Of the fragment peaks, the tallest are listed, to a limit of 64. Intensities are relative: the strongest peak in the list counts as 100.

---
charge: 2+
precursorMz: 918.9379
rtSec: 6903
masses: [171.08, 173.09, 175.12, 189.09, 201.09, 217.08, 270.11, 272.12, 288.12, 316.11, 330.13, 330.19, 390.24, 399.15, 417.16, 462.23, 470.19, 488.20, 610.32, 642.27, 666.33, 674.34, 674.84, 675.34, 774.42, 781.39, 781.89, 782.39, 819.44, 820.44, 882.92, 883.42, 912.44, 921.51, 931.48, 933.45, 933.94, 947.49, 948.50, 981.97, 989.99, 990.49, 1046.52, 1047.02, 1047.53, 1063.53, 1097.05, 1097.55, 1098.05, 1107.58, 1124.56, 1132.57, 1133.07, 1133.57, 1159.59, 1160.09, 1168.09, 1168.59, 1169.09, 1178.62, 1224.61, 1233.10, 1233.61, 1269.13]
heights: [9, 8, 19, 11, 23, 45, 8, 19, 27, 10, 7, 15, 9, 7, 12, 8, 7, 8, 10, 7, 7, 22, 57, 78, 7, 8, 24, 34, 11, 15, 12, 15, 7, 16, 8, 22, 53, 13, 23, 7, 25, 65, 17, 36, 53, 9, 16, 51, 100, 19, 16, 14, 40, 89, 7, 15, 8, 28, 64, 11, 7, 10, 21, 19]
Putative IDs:
* VDDEEAAWFVAVDSGVK, strong
Molecular formula: C82H121N19O29
Monoisotopic mass: 1835.8578 Da
Precursor error: +1.9 ppm
Protein: GCN5-related N-acetyltransferase (Rv0730, I6XW38)
Location: 160-176
Organism: Mycobacterium tuberculosis
Observed mass: 1835.861 Da
Matched peaks:
mz,ion
330.13,b3+
390.24,y4+
921.51,y9+
1107.58,y10+
1178.62,y11+
Likely interfering peptide: TDAEAATLITSDVDERDQPFITGER, 3+, precursor 917.44. Ions: y1+ 175.12, b2+ 217.08, b3+ 288.12, b4+ 417.16, y4+ 462.23, b5+ 488.20, y7+ 819.44, y8+ 947.49

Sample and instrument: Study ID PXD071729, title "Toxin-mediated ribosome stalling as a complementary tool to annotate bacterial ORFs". Sample source (organism): Mycobacterium tuberculosis H37Rv. Enzyme used for proteolysis: trypsin. The peptides were measured on Orbitrap Eclipse.